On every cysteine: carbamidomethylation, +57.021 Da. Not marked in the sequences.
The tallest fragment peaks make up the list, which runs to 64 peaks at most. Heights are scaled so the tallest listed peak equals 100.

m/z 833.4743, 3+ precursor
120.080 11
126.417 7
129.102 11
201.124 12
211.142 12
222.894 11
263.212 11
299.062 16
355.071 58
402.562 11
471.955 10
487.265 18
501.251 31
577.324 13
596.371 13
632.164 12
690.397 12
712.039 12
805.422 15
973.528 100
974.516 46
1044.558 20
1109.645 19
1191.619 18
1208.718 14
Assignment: VETGILKPGTIVVFAPAN(+0.98)ITTEVK 0.90
Chemical formula: C115H192N26O35
Monoisotopic mass: 2497.4043 Da
Explained intensity: 52%
Bond coverage: 8 of 23
Order not fixed by the main ion series: V1-I11, P16-A17, T20-K24
Fragment assignments:
- imm(F), 120.080
- y1-H2O, 129.102
- a2, 201.124
- y9 2+, 487.265
- y5, 577.324
- y6, 690.397
- y7, 805.422
- y9, 973.528
- y10, 1044.558
- b11, 1109.645
- y11, 1191.619
- b12, 1208.718

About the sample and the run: The study covers Spodoptera frugiperda and Trichoplusia ni. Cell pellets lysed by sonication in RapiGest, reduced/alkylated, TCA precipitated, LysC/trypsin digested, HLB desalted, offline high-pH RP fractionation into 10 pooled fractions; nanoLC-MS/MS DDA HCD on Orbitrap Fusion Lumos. Experimental condition: strain: High Five; material: cells; extract: tryptic peptides, high pH reversed-phase prefractionated; method: MaxQuant Andromeda peak list, HCD FTMS. Proteolysis was carried out with trypsin. Multiply charged fragments may be listed at their singly charged m/z, since the data were charge-deconvoluted.